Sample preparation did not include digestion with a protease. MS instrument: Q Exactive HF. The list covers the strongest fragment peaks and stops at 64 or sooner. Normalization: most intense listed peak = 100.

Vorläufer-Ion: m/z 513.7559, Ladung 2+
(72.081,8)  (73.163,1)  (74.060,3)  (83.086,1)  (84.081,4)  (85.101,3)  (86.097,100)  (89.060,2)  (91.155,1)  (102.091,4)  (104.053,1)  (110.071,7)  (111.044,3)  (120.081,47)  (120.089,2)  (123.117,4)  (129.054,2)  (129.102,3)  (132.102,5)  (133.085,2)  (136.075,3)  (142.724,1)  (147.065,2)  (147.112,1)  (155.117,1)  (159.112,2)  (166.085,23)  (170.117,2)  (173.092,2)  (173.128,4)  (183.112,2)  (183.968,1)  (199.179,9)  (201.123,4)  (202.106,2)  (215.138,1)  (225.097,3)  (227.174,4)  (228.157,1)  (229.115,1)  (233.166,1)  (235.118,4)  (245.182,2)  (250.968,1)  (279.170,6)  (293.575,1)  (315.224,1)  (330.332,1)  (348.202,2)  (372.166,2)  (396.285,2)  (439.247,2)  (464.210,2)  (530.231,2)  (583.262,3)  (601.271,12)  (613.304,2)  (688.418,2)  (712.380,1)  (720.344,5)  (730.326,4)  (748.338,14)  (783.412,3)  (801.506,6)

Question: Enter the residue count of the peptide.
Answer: Number of residues: 9.

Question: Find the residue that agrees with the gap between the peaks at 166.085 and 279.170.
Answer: Difference 113.085, in line with leucine or isoleucine (L/I) (residue mass 113.084).

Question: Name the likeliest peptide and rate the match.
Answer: HSFTGAFLF, probability 99%

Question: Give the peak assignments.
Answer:
ion	m/z
y1	166.085
y2	279.170
b2	225.097
b3	372.166
b5	530.231
b6	601.271
b7	748.338
b6-H2O	583.262
b7-H2O	730.326
a7	720.344
imm(T)	74.060
imm(L/I)	86.097
imm(H)	110.071
imm(F)	120.081

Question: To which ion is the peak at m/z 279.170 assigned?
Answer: The signal at m/z 279.170 corresponds to y2, namely the last 2 residues (LF), charge 1+.

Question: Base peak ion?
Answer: For m/z 86.097, the assignment is imm(L/I): the immonium ion of leucine or isoleucine.